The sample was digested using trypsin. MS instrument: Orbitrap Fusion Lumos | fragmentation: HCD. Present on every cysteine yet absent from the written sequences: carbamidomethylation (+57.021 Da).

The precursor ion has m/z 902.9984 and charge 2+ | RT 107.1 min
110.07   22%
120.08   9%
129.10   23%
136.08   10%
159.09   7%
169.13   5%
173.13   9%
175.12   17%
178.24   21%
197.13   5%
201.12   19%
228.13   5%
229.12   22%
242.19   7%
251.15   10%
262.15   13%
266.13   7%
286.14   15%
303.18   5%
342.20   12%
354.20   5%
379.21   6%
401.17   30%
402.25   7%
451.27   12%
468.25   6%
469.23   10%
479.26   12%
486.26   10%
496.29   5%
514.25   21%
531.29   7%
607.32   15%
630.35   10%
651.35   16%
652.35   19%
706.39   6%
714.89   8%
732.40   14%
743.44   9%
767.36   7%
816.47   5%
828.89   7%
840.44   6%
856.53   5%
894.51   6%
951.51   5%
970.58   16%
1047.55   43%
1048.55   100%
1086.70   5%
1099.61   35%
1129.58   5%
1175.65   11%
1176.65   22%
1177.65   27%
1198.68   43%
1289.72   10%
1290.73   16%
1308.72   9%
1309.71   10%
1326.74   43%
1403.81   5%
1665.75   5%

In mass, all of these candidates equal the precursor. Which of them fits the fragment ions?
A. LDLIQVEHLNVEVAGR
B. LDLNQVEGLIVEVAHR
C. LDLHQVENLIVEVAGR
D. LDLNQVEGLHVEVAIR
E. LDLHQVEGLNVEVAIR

C = LDLHQVENLIVEVAGR. Number of matched b and y ions: 9 for A, 4 for B, 18 for C, 4 for D and 11 for E.

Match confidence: confident
Peak annotations: 1198.68 (y11); 1326.74 (y12); 1099.61 (y10); 229.12 (b2); 110.07 (H immonium); 201.12 (a2); 175.12 (y1); 970.58 (y9); 607.32 (b5); 732.40 (y13 2+); 451.27 (a4); 479.26 (b4); 342.20 (b3); 1175.65 (b10); 251.15 (internal LH); 1309.71 (y12-NH3); 630.35 (y6); 743.44 (y7); 1308.72 (y12-H2O); 531.29 (y5); 266.13 (internal HQ); 402.25 (y4); 706.39 (b6); 379.21 (internal LHQ); 856.53 (y8); 228.13 (internal QV); 303.18 (y3)